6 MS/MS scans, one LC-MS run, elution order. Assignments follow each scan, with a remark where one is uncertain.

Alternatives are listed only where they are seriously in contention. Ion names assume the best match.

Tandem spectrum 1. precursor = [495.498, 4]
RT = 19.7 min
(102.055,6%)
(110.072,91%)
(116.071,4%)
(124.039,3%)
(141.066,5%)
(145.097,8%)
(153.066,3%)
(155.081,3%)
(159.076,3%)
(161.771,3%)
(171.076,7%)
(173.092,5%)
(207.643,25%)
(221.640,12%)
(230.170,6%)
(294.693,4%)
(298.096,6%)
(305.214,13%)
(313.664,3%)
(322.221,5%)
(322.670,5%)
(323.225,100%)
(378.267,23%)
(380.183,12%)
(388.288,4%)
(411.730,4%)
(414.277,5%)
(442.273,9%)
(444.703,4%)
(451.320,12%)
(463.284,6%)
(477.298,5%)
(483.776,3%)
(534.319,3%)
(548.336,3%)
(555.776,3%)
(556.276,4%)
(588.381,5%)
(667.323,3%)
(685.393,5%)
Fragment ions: 451.320 (y1 +K[+304.2071]), 588.381 (y2 +H), 294.693 (y2²⁺), 442.273 (b1 +[+304.2071]-H), 221.640 (b1²⁺), 322.670 (b3²⁺ +SD), 380.183 (b4²⁺ +D), 444.703 (b5²⁺ +E), 685.393 (y3-H2O), 313.664 (b3-H2O²⁺), 414.277 (a1), 102.055 (Imm-E), 110.072 (Imm-H), 305.214 (intact tag)
Peptide: [+304.2071]-HSDDEEEQDHK[+304.2071] selected as M+2 (confidence 90%)
Share of listed intensity explained: 43%

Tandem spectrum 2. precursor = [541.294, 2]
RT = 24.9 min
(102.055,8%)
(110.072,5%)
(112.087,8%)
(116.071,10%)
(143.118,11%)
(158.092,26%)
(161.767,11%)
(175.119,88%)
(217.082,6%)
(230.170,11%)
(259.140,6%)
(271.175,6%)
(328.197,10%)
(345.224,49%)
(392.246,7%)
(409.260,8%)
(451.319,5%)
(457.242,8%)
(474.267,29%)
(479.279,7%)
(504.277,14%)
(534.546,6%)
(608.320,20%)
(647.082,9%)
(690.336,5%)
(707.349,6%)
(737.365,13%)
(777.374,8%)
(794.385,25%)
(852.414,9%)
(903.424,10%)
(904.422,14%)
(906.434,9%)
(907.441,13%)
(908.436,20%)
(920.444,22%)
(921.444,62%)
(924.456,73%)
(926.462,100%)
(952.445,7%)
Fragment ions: 175.119 (y1 +R), 345.224 (y3 +GL), 474.267 (y4 +E), 690.336 (y6 +SE), 392.246 (b1 +[+304.2071]-S), 479.279 (b2 +S), 608.320 (b3 +E), 737.365 (b4 +E), 794.385 (b5 +G), 158.092 (y1-NH3), 271.175 (y2-NH3), 328.197 (y3-NH3), 457.242 (y4-NH3), 102.055 (Imm-E), 112.087 (Imm-R-NH3)
Peptide: [+304.2071]-SSEEGLR (confidence 99%)
Share of listed intensity explained: 41%

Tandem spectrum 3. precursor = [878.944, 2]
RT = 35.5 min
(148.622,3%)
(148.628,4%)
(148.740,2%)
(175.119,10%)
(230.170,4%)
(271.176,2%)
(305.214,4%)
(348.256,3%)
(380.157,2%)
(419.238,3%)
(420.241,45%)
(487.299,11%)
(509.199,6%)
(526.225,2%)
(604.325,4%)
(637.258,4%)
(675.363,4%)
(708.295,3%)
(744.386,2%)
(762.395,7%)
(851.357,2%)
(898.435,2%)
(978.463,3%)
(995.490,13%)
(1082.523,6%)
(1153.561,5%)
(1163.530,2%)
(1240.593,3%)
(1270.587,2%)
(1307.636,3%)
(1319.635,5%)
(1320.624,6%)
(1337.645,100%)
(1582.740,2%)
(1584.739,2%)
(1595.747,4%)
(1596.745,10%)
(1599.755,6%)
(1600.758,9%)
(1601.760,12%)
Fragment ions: 175.119 (y1 +R), 487.299 (y4 +QAI), 898.435 (y9), 995.490 (y10 +P), 1082.523 (y11 +S), 1153.561 (y12 +A), 1240.593 (y13 +S), 1337.645 (y14 +P), 420.241 (b1 +[+304.2071]-D), 604.325 (b3 +PS), 675.363 (b4 +A), 762.395 (b5 +S), 1270.587 (b11), 271.176 (y2-NH3), 978.463 (y10-NH3), 1319.635 (y14-H2O), 1320.624 (y14-NH3), 380.157 (int(PGD[-18.0106]AG)), 509.199 (int(PGD[-18.0106]AGE)), 305.214 (intact tag)
Peptide: [+304.2071]-DPSASPGD[-18.0106]AGEQAIR (confidence 55%); or [+304.2071]-DPSASPGDAGE[-18.0106]QAIR (confidence 25%)
These differ only in where the modification sits.

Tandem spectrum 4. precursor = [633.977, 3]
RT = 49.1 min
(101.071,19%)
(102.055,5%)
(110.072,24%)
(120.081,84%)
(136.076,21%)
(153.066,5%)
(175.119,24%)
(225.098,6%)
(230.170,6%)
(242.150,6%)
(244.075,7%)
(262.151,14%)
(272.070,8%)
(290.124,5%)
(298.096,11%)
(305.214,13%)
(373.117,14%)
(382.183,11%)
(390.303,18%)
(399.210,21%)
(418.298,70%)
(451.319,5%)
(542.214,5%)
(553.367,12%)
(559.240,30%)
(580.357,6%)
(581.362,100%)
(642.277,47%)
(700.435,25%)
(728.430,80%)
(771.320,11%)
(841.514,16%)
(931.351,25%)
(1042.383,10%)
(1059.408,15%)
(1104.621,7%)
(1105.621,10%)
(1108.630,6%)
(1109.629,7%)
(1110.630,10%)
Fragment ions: 175.119 (y1 +R), 262.151 (y2 +S), 399.210 (y3 +H), 559.240 (y4 +C[+57.0215]), 642.277 (y5 +T[-18.0106]), 771.320 (y6 +E), 931.351 (y7 +C[+57.0215]), 1059.408 (y8 +Q), 418.298 (b1 +[+304.2071]-L), 581.362 (b2 +Y), 728.430 (b3 +F), 841.514 (b4 +L), 382.183 (y3-NH3), 542.214 (y4-NH3), 1042.383 (y8-NH3), 390.303 (a1), 553.367 (a2), 700.435 (a3), 225.098 (int(HS)), 242.150 (int(LQ)), 244.075 (int(T[-18.0106]C[+57.0215])), 298.096 (int(C[+57.0215]H)), 373.117 (int(C[+57.0215]ET[-18.0106])), 101.071 (Imm-Q), 102.055 (Imm-E), 110.072 (Imm-H), 120.081 (Imm-F), 136.076 (Imm-Y), 305.214 (intact tag)
Peptide: [+304.2071]-LYFLQC[+57.0215]ET[-18.0106]C[+57.0215]HSR (confidence 90%)
Share of listed intensity explained: 91%

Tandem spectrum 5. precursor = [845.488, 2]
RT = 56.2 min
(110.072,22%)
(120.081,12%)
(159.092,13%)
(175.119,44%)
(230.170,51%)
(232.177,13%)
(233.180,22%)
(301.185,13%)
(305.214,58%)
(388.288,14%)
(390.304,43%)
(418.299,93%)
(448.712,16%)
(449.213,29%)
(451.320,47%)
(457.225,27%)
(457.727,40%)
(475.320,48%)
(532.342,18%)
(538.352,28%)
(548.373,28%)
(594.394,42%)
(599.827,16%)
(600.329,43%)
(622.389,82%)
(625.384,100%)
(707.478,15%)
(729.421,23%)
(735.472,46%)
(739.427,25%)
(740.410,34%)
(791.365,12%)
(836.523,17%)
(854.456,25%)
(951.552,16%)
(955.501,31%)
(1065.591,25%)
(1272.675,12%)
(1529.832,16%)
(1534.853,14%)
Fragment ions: 451.320 (y1 +K[+304.2071]), 538.352 (y2 +S), 625.384 (y3 +S), 739.427 (y4 +N), 854.456 (y5 +N[+0.9840]), 955.501 (y6 +T), 1272.675 (y9 +GFI), 418.299 (b1 +[+304.2071]-L), 475.320 (b2 +G), 622.389 (b3 +F), 735.472 (b4 +I), 836.523 (b5 +T), 951.552 (b6 +N[+0.9840]), 1065.591 (b7 +N), 390.304 (a1), 594.394 (a3), 707.478 (a4), 120.081 (Imm-F), 305.214 (intact tag)
Peptide: [+304.2071]-LGFITN[+0.9840]NSSK[+304.2071] (confidence 70%); or [+304.2071]-LGFITNN[+0.9840]SSK[+304.2071] (confidence 30%)
These differ only in where the modification sits.

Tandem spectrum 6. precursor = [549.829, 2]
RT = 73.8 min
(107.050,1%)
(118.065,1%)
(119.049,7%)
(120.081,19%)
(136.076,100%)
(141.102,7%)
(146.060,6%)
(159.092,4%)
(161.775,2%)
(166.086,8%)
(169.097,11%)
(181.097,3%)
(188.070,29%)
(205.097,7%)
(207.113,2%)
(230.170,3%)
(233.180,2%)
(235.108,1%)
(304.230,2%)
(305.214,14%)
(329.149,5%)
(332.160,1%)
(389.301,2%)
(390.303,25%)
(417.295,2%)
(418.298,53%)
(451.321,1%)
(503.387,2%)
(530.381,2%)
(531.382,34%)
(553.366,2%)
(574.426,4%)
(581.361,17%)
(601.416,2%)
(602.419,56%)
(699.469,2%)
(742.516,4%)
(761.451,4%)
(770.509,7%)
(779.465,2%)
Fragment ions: 166.086 (y1 +F), 329.149 (y2 +Y), 418.298 (b1 +[+304.2071]-I), 531.382 (b2 +L), 602.419 (b3 +A), 699.469 (b4 +P), 770.509 (b5 +A), 390.303 (a1), 503.387 (a2), 574.426 (a3), 742.516 (a5), 141.102 (int(AP-CO)), 169.097 (int(AP)), 207.113 (int(AY-CO)), 235.108 (int(AY)), 332.160 (int(PAY)), 120.081 (Imm-F), 136.076 (Imm-Y), 305.214 (intact tag)
Peptide: [+304.2071]-ILAPAYF (confidence 95%)
Share of listed intensity explained: 78%

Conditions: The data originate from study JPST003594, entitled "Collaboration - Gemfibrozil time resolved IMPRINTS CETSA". Sampled organism(s): Homo sapiens. Proteins were digested with trypsin. Peptides were fragmented with HCD and the spectra were recorded on Q Exactive.